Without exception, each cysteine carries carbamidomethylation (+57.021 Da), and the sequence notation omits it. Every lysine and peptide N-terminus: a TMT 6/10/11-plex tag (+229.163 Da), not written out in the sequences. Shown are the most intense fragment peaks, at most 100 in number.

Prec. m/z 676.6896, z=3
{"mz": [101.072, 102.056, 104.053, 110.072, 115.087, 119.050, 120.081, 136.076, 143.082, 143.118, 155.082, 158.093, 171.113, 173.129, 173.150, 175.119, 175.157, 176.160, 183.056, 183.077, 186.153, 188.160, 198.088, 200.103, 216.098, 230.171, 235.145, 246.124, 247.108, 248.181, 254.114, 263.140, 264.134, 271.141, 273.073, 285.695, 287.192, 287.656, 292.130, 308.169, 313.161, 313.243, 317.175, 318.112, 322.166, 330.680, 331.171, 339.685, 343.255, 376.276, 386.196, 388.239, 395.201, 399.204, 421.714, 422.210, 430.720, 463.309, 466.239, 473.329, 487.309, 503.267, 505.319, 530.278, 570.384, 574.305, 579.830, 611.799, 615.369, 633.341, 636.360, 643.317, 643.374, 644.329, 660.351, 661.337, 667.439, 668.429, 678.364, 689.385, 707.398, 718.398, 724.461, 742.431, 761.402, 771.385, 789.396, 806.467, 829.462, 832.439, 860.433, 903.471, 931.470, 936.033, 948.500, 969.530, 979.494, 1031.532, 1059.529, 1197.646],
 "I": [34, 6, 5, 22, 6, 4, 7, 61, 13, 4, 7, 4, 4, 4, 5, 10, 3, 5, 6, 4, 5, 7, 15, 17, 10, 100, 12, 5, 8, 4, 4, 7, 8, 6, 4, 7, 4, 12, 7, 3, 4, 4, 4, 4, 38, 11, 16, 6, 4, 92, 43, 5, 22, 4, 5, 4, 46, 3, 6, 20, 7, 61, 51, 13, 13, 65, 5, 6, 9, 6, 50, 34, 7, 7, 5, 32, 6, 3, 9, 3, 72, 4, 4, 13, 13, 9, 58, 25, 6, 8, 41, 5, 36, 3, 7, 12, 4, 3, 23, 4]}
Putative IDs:
* GTDASQAAQYVAMEK - secure, 99%
Molecular formula: C81[13C]8H144N20[15N]2O29S
Mass error: +3.5 ppm
Explained intensity: 65%
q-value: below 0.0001
Precursor neutral mass: 2027.047 Da
Identified fragments: Imm-Q = 101.072; Imm-E = 102.056; Imm-M = 104.053; int(AA-CO) = 115.087; Imm-Y = 136.076; int(AA) = 143.082; int(VA-CO) = 143.118; int(VA) = 171.113; int(SQ-H2O) = 198.088; int(QA) = 200.103; int(SQ) = 216.098; whole tag = 230.171; int(YV-CO) = 235.145; int(YV) = 263.140; int(QY-CO) = 264.134; int(QAA) = 271.141; b1 = 287.192; int(QY) = 292.130; y1 = 376.276; b2 = 388.239; y2-H2O = 487.309; b3 = 503.267; y2 = 505.319; b4 = 574.305; a5 = 633.341; y3 = 636.360; b5 = 661.337; y4-H2O = 689.385; y4 = 707.398; a6 = 761.402; b6-H2O = 771.385; b6 = 789.396; y5 = 806.467; a7 = 832.439; b7 = 860.433; a8 = 903.471; b8 = 931.470; y6 = 969.530; a9 = 1031.532; b9 = 1059.529

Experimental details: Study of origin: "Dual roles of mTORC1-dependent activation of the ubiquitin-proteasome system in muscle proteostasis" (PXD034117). The origin of the sample is Mus musculus. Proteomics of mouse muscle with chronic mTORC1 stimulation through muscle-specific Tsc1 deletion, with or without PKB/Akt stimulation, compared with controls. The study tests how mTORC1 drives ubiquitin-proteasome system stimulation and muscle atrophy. Sample details: material: skeletal muscle. Proteolysis was carried out with trypsin. Instrument of acquisition: Q Exactive HF.